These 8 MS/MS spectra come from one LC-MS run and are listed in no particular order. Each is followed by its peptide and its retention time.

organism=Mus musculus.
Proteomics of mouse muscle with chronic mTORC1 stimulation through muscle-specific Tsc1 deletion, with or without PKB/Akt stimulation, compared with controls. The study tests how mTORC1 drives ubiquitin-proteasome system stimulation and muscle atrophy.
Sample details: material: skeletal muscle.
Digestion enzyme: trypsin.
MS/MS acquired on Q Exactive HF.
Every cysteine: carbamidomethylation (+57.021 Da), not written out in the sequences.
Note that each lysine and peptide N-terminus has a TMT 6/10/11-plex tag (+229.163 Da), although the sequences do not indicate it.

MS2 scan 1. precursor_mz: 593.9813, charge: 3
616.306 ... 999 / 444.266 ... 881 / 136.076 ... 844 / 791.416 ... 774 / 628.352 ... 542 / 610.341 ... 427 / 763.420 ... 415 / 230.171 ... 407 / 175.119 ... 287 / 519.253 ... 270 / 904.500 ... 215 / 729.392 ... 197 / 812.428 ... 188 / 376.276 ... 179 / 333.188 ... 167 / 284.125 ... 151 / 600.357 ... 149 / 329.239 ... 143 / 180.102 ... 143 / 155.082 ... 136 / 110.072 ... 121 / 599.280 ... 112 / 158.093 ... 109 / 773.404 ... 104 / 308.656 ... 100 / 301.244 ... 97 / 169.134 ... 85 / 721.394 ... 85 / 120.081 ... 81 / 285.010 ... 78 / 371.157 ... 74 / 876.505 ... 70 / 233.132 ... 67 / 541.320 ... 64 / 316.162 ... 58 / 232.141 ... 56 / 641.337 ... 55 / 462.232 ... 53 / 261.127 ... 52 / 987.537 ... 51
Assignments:
m/z 175.119: y1 +R
m/z 333.188: y3 +SA
m/z 462.232: y4 +E
m/z 519.253: y5 +G
m/z 616.306: y6 +P
m/z 308.656: y6^2+
m/z 729.392: y7 +L
m/z 329.239: b1 +V
m/z 444.266: b2 +D
m/z 541.320: b3 +P
m/z 628.352: b4 +S
m/z 791.416: b5 +Y
m/z 904.500: b6 +L
m/z 158.093: y1-NH3
m/z 316.162: y3-NH3
m/z 599.280: y6-NH3
m/z 812.428: y8-CH4SO
m/z 610.341: b4-H2O
m/z 773.404: b5-H2O
m/z 987.537: b7-CH4SO
m/z 301.244: a1
m/z 600.357: a4
m/z 763.420: a5
m/z 876.505: a6
m/z 155.082: internal PG
m/z 233.132: internal LM[Oxidation]-CO
m/z 261.127: internal LM[Oxidation]
m/z 284.125: internal PGE
m/z 371.157: internal PGES
m/z 136.076: immonium Y
m/z 230.171: cleaved tag
Suggested sequence: VDPSYLM[Oxidation]LPGESAR
Estimated probability: 99%
Elution time: 62.4 minutes

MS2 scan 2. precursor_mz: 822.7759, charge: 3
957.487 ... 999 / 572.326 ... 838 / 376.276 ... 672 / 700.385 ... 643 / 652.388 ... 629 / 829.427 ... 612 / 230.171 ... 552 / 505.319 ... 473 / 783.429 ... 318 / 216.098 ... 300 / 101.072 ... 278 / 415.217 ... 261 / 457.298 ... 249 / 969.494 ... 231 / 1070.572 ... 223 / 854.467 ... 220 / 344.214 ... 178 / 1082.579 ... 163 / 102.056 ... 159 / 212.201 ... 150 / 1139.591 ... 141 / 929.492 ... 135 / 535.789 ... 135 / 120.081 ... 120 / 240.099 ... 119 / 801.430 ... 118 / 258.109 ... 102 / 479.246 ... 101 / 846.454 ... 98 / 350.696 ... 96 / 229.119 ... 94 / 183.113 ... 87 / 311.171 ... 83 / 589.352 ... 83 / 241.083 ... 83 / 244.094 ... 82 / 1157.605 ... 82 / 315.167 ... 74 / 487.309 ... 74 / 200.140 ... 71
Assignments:
m/z 376.276: y1 +K
m/z 505.319: y2 +E
m/z 652.388: y3 +F
m/z 783.429: y4 +M
m/z 854.467: y5 +A
m/z 969.494: y6 +D
m/z 1082.579: y7 +L
m/z 344.214: b1 +N
m/z 457.298: b2 +L
m/z 572.326: b3 +D
m/z 700.385: b4 +Q
m/z 829.427: b5 +E
m/z 957.487: b6 +Q
m/z 1070.572: b7 +L
m/z 1157.605: b8 +S
m/z 487.309: y2-H2O
m/z 1139.591: b8-H2O
m/z 801.430: a5
m/z 929.492: a6
m/z 216.098: internal SQ
m/z 229.119: internal LD
m/z 240.099: internal QE-H2O
m/z 244.094: internal DQ
m/z 258.109: internal QE
m/z 315.167: internal SQV
m/z 101.072: immonium Q
m/z 102.056: immonium E
m/z 120.081: immonium F
m/z 230.171: cleaved tag
Suggested sequence: NLDQEQLSQVLDAMFEK
Estimated probability: 99%
Elution time: 94.4 minutes

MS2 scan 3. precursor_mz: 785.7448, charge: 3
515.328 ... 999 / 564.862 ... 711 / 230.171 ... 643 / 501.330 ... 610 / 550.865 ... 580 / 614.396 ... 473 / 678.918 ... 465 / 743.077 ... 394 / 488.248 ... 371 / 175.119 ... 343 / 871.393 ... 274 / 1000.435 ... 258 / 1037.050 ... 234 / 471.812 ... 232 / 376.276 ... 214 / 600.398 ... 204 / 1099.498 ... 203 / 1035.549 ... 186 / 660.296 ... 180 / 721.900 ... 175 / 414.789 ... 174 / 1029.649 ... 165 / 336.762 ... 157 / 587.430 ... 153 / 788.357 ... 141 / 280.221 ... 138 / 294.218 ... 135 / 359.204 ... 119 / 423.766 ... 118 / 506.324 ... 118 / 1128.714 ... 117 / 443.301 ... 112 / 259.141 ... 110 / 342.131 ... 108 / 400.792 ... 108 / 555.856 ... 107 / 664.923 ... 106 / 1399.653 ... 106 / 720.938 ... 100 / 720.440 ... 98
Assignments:
m/z 175.119: y1 +R
m/z 587.430: b1 +K
m/z 294.218: b1^2+
m/z 414.789: b3^2+ +IQ
m/z 443.301: b4^2+ +G
m/z 471.812: b5^2+ +G
m/z 1029.649: b6 +S
m/z 515.328: b6^2+
m/z 1128.714: b7 +V
m/z 564.862: b7^2+
m/z 614.396: b8^2+ +V
m/z 678.918: b9^2+ +E
m/z 259.141: y2-NH3
m/z 359.204: y3-CH4SO
m/z 488.248: y4-CH4SO
m/z 660.296: y6-CH4SO
m/z 788.357: y7-CH4SO
m/z 506.324: b6-H2O^2+
m/z 555.856: b7-H2O^2+
m/z 230.171: cleaved tag
Suggested sequence: KIQGGSVVEM[Oxidation]QGDEM[Oxidation]TR
Estimated probability: 99%
Elution time: 31.7 minutes

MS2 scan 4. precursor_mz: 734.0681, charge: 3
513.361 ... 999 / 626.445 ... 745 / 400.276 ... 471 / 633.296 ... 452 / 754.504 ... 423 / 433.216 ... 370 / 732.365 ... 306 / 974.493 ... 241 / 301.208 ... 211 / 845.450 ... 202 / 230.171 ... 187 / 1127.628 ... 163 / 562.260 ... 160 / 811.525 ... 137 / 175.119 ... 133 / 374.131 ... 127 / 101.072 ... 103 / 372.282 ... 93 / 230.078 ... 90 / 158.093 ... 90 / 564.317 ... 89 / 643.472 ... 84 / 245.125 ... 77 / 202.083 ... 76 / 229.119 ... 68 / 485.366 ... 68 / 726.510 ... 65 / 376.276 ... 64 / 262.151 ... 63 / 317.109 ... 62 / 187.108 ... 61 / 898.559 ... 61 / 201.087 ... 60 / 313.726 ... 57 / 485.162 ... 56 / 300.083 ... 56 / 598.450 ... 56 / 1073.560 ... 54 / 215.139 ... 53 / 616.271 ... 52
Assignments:
m/z 175.119: y1 +R
m/z 262.151: y2 +S
m/z 433.216: y4 +GN
m/z 562.260: y5 +E
m/z 633.296: y6 +A
m/z 732.365: y7 +V
m/z 845.450: y8 +L
m/z 974.493: y9 +E
m/z 1073.560: y10 +V
m/z 301.208: b1 +A
m/z 400.276: b2 +V
m/z 513.361: b3 +L
m/z 626.445: b4 +L
m/z 754.504: b5 +Q
m/z 811.525: b6 +G
m/z 898.559: b7 +S
m/z 1127.628: b9 +ND
m/z 158.093: y1-NH3
m/z 245.125: y2-NH3
m/z 616.271: y6-NH3
m/z 372.282: a2
m/z 485.366: a3
m/z 598.450: a4
m/z 726.510: a5
m/z 201.087: internal AE
m/z 202.083: internal SN
m/z 229.119: internal VE
m/z 230.078: internal ND
m/z 317.109: internal SND
m/z 374.131: internal GSND
m/z 101.072: immonium Q
m/z 230.171: cleaved tag
Suggested sequence: AVLLQGSNDVELVAEGNSR
Estimated probability: 99%
Elution time: 67.3 minutes

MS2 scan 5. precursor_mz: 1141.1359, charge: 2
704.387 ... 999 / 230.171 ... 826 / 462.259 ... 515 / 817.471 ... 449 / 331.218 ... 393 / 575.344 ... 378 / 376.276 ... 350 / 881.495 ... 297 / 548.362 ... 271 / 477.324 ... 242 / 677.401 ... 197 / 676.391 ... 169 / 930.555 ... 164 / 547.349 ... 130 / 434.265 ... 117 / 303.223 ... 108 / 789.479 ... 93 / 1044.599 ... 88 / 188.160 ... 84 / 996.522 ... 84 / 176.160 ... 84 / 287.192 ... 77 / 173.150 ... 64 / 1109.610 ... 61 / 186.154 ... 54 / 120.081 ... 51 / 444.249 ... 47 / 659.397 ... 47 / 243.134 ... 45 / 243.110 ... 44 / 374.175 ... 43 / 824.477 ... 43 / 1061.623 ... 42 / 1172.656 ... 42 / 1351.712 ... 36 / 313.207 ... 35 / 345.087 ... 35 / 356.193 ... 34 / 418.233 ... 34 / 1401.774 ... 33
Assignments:
m/z 376.276: y1 +K
m/z 477.324: y2 +T
m/z 548.362: y3 +A
m/z 677.401: y4 +E
m/z 824.477: y5 +F
m/z 881.495: y6 +G
m/z 996.522: y7 +D
m/z 1109.610: y8 +L
m/z 1351.712: y10 +NQ
m/z 331.218: b1 +T
m/z 462.259: b2 +M
m/z 575.344: b3 +L
m/z 704.387: b4 +E
m/z 817.471: b5 +L
m/z 930.555: b6 +L
m/z 1044.599: b7 +N
m/z 1172.656: b8 +Q
m/z 659.397: y4-H2O
m/z 444.249: b2-H2O
m/z 303.223: a1
m/z 434.265: a2
m/z 547.349: a3
m/z 676.391: a4
m/z 789.479: a5
m/z 243.110: internal NQ
m/z 243.134: internal LE
m/z 356.193: internal LNQ
m/z 374.175: internal MLE
m/z 120.081: immonium F
m/z 230.171: cleaved tag
Suggested sequence: TMLELLNQLDGFEATK
Estimated probability: 99%
Elution time: 94.6 minutes

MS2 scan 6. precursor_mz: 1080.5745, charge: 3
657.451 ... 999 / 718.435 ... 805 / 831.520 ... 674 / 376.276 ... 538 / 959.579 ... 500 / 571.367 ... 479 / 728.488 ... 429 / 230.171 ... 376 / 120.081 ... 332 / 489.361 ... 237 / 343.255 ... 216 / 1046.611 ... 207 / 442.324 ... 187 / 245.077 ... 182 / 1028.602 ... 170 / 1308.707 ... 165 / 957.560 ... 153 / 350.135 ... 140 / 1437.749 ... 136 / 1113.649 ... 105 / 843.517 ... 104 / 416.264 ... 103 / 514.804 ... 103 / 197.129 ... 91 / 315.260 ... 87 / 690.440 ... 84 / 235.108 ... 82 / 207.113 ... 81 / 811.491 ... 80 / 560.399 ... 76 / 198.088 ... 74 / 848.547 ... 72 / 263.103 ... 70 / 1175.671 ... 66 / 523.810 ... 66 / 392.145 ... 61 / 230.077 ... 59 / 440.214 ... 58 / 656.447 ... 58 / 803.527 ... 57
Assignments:
m/z 376.276: y1 +K
m/z 489.361: y2 +L
m/z 560.399: y3 +A
m/z 657.451: y4 +P
m/z 728.488: y5 +A
m/z 843.517: y6 +D
m/z 957.560: y7 +N
m/z 1113.649: y9 +GV
m/z 343.255: b1 +I
m/z 442.324: b2 +V
m/z 571.367: b3 +E
m/z 718.435: b4 +F
m/z 831.520: b5 +L
m/z 959.579: b6 +Q
m/z 1046.611: b7 +S
m/z 1308.707: b9 +FD
m/z 1437.749: b10 +E
m/z 1028.602: b7-H2O
m/z 1175.671: b8-H2O
m/z 315.260: a1
m/z 690.440: a4
m/z 803.527: a5
m/z 207.113: internal SF-CO
m/z 230.077: internal ND
m/z 235.108: internal SF
m/z 245.077: internal DE
m/z 263.103: internal FD
m/z 350.135: internal SFD
m/z 392.145: internal FDE
m/z 120.081: immonium F
m/z 230.171: cleaved tag
Suggested sequence: IVEFLQSFDEITAMTGDGVNDAPALK
Estimated probability: 99%
Elution time: 98.9 minutes

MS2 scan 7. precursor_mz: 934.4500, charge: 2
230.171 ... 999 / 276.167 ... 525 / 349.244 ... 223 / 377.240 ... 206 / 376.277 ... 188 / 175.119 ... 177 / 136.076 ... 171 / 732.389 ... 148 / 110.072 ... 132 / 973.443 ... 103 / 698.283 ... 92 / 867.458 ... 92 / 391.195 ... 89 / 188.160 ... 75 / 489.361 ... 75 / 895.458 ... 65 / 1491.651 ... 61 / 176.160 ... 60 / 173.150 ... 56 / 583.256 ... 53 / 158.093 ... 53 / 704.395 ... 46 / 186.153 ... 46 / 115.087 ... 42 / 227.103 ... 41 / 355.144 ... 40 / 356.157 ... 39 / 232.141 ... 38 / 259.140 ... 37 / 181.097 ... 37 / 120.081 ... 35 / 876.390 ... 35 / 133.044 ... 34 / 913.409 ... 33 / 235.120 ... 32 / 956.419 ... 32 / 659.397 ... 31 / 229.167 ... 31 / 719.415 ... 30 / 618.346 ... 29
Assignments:
m/z 175.119: y1 +R
m/z 276.167: y2 +T
m/z 391.195: y3 +D
m/z 876.390: y7
m/z 973.443: y8 +P
m/z 1491.651: y13
m/z 377.240: b1 +F
m/z 618.346: b4 +PSG
m/z 732.389: b5 +N
m/z 895.458: b6 +Y
m/z 158.093: y1-NH3
m/z 259.140: y2-NH3
m/z 956.419: y8-NH3
m/z 349.244: a1
m/z 704.395: a5
m/z 867.458: a6
m/z 355.144: internal PPC
m/z 356.157: internal PSGN
m/z 583.256: internal PPCLD
m/z 698.283: internal PPCLDD
m/z 120.081: immonium F
m/z 133.044: immonium C(cam)
m/z 136.076: immonium Y
m/z 230.171: cleaved tag
Suggested sequence: FPSGNYPPCLDDTR
Estimated probability: 99%
Elution time: 53.9 minutes

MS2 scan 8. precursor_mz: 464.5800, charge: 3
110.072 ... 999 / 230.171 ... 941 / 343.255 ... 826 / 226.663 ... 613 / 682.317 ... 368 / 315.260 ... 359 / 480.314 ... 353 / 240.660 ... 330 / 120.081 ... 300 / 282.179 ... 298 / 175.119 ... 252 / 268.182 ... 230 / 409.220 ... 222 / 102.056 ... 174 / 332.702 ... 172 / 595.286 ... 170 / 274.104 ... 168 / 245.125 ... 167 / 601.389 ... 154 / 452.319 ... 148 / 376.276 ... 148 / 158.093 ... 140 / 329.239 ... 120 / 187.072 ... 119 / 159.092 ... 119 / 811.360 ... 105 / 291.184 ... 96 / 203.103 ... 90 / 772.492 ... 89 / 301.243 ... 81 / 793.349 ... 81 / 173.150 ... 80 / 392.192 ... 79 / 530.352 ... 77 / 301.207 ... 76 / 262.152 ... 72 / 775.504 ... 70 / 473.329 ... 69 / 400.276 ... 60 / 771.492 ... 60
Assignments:
m/z 175.119: y1 +R
m/z 262.152: y2 +S
m/z 409.220: y3 +F
m/z 595.286: y5 +GE
m/z 682.317: y6 +S
m/z 811.360: y7 +E
m/z 343.255: b1 +L
m/z 480.314: b2 +H
m/z 240.660: b2^2+
m/z 291.184: b3^2+ +T
m/z 158.093: y1-NH3
m/z 245.125: y2-NH3
m/z 392.192: y3-NH3
m/z 793.349: y7-H2O
m/z 282.179: b3-H2O^2+
m/z 315.260: a1
m/z 452.319: a2
m/z 187.072: internal GE
m/z 274.104: internal ESG
m/z 102.056: immonium E
m/z 110.072: immonium H
m/z 120.081: immonium F
m/z 230.171: cleaved tag
Suggested sequence: LHTESGEFSR
Estimated probability: 90%
Elution time: 24.3 minutes